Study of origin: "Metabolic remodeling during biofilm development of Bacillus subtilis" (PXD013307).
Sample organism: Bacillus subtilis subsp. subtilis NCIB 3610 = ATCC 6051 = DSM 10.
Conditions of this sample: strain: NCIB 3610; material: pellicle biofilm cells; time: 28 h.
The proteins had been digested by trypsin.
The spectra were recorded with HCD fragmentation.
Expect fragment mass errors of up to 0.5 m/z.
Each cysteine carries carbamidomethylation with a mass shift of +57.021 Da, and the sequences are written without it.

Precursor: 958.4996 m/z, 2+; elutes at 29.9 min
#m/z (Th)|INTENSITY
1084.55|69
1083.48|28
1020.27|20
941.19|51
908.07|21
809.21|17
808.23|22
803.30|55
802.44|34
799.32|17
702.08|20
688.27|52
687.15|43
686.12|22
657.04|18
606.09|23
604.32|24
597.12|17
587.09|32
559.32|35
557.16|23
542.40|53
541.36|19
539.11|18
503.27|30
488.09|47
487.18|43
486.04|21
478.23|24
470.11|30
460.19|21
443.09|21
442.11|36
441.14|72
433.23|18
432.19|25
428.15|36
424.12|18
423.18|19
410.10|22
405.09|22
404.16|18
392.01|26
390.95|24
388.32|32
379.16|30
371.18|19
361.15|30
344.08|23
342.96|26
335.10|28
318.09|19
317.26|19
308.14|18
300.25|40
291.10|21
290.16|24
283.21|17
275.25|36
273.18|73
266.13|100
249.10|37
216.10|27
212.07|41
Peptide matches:
- TNGYSVPNPNAQADVIKK, 90%
Calculated monoisotopic mass: 1914.9799 Da; Mass error: +2.5 ppm; Intensity explained: 17%; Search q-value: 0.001; Organism: Bacillus subtilis; Neutral mass: 1914.985 Da; Order not fixed by the main ion series: Y4-N8, P9-D14
Interpreted peaks: 273.18 [b3]; 542.40 [y10^2]; 487.18 [y4]; 275.25 [y2]; 388.32 [y3]; 1083.48 [y10]; 216.10 [b2]; 604.32 [b6-18]; 908.07 [y17^2]